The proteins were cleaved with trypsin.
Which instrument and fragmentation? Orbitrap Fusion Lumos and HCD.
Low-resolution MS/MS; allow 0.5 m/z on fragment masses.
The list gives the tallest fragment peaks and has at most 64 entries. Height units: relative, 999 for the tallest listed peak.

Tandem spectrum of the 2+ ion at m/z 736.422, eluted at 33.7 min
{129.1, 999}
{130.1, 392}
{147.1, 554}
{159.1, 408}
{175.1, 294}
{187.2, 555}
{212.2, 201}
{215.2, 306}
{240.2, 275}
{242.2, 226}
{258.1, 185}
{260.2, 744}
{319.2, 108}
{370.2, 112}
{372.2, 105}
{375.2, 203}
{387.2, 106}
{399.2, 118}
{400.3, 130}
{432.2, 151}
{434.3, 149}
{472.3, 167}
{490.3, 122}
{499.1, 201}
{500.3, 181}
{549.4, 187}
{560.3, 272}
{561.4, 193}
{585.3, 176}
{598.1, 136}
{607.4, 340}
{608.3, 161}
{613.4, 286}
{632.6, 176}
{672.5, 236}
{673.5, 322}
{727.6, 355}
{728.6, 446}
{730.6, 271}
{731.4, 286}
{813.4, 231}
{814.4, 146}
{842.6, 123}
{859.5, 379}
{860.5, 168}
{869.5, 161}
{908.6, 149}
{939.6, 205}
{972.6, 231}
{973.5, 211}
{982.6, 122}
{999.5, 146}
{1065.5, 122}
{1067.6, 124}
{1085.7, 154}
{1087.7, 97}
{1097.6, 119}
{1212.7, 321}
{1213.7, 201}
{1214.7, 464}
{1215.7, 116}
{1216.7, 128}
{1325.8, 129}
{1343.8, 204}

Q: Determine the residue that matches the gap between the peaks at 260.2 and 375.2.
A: Observed difference: 115.0. Matching residue: aspartate (D). Residue mass: 115.0.

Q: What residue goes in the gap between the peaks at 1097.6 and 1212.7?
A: The distance between the peaks is 115.1, which fits the residue mass of aspartate (D), 115.0.

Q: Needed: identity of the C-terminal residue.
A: Lysine, symbol K.

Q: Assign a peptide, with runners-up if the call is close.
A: KEELLKQLDDLK
ID confidence: 99%

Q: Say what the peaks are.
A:
- y1-H2O, 129.1
- y1, 147.1
- b2-H2O, 240.2
- y2-H2O, 242.2
- b2, 258.1
- y2, 260.2
- b3-NH3, 370.2
- y3, 375.2
- b3, 387.2
- a4 or y4-H2O, 472.3
- y4, 490.3
- b4, 500.3
- b9(2+), 549.4
- a5 or y5-H2O, 585.3
- b5, 613.4
- y11(2+), 672.5
- p-H2O(2+), 727.6
- y6, 731.4
- y7, 859.5
- y7 13C, 860.5
- b7, 869.5
- y8, 972.6
- b8, 982.6
- y9, 1085.7
- b9, 1097.6
- b10, 1212.7
- b10 13C, 1213.7
- y10, 1214.7
- y10 13C, 1215.7
- b11, 1325.8
- y11, 1343.8

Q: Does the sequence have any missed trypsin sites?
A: 2 in total, after K1 and K6.

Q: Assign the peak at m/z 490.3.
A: Ion y4 is the peak at m/z 490.3: the last 4 residues (DDLK), charge 1+.

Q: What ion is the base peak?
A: The peak at m/z 129.1 is y1-H2O: the last residue (K), charge 1+ after loss of water.